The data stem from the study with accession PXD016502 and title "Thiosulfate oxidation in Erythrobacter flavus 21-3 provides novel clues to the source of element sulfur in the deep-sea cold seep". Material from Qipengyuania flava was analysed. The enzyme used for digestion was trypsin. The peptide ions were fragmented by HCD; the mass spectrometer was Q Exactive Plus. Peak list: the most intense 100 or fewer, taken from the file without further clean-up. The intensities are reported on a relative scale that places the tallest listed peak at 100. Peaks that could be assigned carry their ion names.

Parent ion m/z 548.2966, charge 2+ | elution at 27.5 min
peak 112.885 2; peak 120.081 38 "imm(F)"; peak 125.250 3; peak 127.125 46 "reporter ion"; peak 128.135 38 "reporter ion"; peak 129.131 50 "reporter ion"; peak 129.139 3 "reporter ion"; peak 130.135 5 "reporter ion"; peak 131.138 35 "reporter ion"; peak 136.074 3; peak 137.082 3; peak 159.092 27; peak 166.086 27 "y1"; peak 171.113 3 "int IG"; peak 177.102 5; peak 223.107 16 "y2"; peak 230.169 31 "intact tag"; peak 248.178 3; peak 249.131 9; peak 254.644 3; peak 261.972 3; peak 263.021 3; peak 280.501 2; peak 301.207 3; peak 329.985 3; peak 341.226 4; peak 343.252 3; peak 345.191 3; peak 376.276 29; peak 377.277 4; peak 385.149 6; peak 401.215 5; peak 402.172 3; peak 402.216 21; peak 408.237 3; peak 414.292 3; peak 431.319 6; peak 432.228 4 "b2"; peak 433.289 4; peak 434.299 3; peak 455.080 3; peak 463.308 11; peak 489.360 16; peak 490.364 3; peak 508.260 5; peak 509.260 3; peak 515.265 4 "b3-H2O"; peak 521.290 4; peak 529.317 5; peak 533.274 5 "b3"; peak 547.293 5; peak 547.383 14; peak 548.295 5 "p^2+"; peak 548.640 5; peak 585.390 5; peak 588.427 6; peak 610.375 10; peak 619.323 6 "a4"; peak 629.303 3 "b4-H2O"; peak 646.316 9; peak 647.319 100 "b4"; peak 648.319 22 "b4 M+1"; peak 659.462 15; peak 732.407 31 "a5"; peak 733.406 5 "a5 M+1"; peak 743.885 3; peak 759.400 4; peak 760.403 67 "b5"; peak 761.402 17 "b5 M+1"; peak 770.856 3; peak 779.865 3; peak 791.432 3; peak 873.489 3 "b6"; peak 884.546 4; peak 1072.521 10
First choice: (tmt)-DSTNLIGF [almost certain, 99%]
Formula: C46[13C]4H79N10[15N]O16
Theoretical neutral mass: 1094.5811 Da
Explained intensity: 64%
Bond coverage: 6 of 7
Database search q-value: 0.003
Species: Qipengyuania flava
Measured neutral mass: 1094.579 Da
Order not fixed by the main ion series: D1-S2